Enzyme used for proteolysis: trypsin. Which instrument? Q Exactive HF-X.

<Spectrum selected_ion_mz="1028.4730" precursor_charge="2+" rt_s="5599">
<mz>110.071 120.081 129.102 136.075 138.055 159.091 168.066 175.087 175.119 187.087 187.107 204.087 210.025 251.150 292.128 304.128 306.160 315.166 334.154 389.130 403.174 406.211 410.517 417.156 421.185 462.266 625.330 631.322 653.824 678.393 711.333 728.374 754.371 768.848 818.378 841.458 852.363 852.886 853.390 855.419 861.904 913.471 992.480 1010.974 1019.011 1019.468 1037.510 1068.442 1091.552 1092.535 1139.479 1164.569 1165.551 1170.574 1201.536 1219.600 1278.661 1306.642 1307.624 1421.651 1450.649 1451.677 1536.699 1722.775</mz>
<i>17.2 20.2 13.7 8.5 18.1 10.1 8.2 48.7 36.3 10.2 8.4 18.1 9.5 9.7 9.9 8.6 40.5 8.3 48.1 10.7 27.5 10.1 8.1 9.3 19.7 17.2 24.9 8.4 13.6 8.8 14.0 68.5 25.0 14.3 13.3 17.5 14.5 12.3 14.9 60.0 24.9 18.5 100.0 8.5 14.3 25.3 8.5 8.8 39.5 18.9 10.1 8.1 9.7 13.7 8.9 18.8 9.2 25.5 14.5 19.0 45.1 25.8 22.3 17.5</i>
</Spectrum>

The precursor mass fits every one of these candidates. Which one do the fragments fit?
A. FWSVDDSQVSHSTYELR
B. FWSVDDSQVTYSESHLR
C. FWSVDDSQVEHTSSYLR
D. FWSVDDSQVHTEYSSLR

D. Matched b and y ions: 15 for A, 16 for B, 16 for C and 20 for D.

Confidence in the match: 99%
Marked peaks: {"992.480": "y(8)", "855.419": "y(7)", "334.154": "b(2)", "306.160": "a(2)", "1091.552": "y(9)", "175.119": "y(1)", "403.174": "b(3)-H2O", "1306.642": "y(11)", "1019.468": "p-H2O 2+", "754.371": "y(6)", "625.330": "y(5)", "861.904": "y(15) 2+", "1536.699": "y(13)", "120.081": "immonium F", "421.185": "b(3)", "1421.651": "y(12)", "1219.600": "y(10)", "1722.775": "y(15)", "110.071": "immonium H", "462.266": "y(4)", "853.390": "y(15)-NH3 2+", "768.848": "y(13) 2+", "711.333": "y(12) 2+", "653.824": "y(11) 2+", "818.378": "y(14) 2+", "852.886": "y(15)-H2O 2+", "159.091": "immonium W", "1201.536": "b(10)", "136.075": "immonium Y", "187.107": "internal SV", "315.166": "internal SQV"}